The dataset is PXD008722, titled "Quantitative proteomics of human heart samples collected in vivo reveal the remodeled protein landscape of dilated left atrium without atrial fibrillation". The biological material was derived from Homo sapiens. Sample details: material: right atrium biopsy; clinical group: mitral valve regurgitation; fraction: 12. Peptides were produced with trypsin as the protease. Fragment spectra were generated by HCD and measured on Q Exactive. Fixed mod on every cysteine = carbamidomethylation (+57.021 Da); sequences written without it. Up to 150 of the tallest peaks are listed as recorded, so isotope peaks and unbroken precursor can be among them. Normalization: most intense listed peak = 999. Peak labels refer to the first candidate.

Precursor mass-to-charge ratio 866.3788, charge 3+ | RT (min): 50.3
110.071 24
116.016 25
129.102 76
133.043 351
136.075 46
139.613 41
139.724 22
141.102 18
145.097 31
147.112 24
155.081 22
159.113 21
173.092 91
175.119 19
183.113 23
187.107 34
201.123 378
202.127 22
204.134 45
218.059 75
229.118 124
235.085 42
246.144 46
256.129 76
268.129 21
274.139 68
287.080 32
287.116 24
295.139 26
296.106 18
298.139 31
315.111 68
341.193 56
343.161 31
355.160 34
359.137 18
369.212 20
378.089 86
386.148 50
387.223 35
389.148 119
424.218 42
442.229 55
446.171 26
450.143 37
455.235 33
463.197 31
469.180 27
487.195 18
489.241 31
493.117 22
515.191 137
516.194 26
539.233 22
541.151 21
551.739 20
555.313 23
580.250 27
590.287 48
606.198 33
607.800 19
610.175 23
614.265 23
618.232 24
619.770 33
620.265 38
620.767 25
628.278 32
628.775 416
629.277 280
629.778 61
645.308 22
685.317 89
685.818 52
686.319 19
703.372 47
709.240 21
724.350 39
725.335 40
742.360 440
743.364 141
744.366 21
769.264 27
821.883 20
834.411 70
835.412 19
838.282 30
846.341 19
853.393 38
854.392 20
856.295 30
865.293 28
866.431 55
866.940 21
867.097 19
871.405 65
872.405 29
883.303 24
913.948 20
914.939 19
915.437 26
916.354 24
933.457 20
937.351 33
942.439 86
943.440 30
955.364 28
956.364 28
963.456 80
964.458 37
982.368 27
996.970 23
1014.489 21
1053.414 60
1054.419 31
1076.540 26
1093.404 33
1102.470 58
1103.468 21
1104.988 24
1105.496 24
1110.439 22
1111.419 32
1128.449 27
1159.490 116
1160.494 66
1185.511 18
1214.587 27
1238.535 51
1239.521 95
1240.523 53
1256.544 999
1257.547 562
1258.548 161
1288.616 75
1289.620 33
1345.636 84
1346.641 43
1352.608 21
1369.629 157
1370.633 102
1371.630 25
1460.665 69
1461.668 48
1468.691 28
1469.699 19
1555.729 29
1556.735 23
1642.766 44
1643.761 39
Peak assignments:
110.071,Imm-H
129.102,y1-18
133.043,Imm-C(cam)
136.075,Imm-Y
147.112,y1
155.081,int(PG)
187.107,y2-17
201.123,a2
202.127,a2 M+1
204.134,y2
218.059,int(CG)
229.118,b2
256.129,int(SVS-18)
274.139,int(SVS)
298.139,int(AEP)
315.111,int(PGC)
341.193,y3
378.089,int(CGC)
386.148,int(PGCA)
387.223,int(SSVL)
389.148,b3
446.171,b4
455.235,y4
515.191,int(PGCAE)
516.194,int(PGCAE) M+1
539.233,int(PW(kyn)NH)
541.151,int(CGCY)
551.739,y9^2
580.250,y10^2
606.198,b5
619.770,y11-18^2
620.265,y11-17^2
620.767,y11-17^2 M+1
628.278,y5-17
628.775,y11^2
629.277,y11^2 M+1
629.778,y11^2 M+2
645.308,y5
685.317,y12^2
685.818,y12^2 M+1
686.319,y12^2 M+2
725.335,y6-17
742.360,y6
743.364,y6 M+1
744.366,y6 M+2
769.264,b6
821.883,y15^2
838.282,b7-18
853.393,y7-18
854.392,y7-18 M+1
856.295,b7
871.405,y7
872.405,y7 M+1
914.939,y17^2
915.437,y17^2 M+1
937.351,b8-18
942.439,y8
943.440,y8 M+1
955.364,b8
956.364,b8 M+1
1102.470,y9
1103.468,y9 M+1
1104.988,y20^2
1105.496,y20^2 M+1
1111.419,b10-18
1159.490,y10
1160.494,y10 M+1
1238.535,y11-18
1239.521,y11-17
1240.523,y11-17 M+1
1256.544,y11
1257.547,y11 M+1
1258.548,y11 M+2
1352.608,y12-17
1369.629,y12
1370.633,y12 M+1
1371.630,y12 M+2
1468.691,y13
1469.699,y13 M+1
1555.729,y14
1556.735,y14 M+1
1642.766,y15
1643.761,y15 M+1
Plausible peptides:
1. DLCGCYSVSSVLPGCAEPW(kyn)NHGK 0.90
Error: +0.0 ppm | Backbone bonds with an ion: 21 of 22 | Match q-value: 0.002 | Stretches of unproven order: D1-L2